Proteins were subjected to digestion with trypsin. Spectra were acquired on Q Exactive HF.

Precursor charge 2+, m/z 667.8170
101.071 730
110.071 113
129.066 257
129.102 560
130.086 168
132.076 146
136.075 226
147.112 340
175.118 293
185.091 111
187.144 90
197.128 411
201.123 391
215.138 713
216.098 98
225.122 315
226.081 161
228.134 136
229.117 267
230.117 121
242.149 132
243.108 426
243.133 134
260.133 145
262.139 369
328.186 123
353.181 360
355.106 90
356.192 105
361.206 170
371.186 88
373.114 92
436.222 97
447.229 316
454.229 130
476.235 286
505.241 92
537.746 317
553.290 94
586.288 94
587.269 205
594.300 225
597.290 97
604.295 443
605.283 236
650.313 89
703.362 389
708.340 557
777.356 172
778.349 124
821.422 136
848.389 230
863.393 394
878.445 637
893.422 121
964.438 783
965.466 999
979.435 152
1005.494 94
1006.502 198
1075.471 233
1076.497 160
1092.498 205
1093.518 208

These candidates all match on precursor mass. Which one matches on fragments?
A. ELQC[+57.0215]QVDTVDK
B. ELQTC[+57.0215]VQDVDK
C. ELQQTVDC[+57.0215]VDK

B, that is, ELQTC[+57.0215]VQDVDK.

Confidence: 0.99
Marked peaks:
964.438,y8
101.071,immonium Q
215.138,a2
129.102,y1-H2O
604.295,y5
863.393,y7
703.362,y6
262.139,y2
353.181,b3-H2O
147.112,y1
537.746,y9-H2O++
225.122,b2-H2O
476.235,y4
1075.471,y9-NH3
587.269,y5-NH3
1092.498,y9
361.206,y3
130.086,y1-NH3
243.133,b2
454.229,b4-H2O
586.288,y5-H2O
371.186,b3
Another precursor seems to contribute: GANQSGINFGNTR/2 at m/z 668.32, with b2 129.066, y1 175.118, b3 243.108, y4 447.229, y5 594.300, y6 708.340, y7 821.422, y8 878.445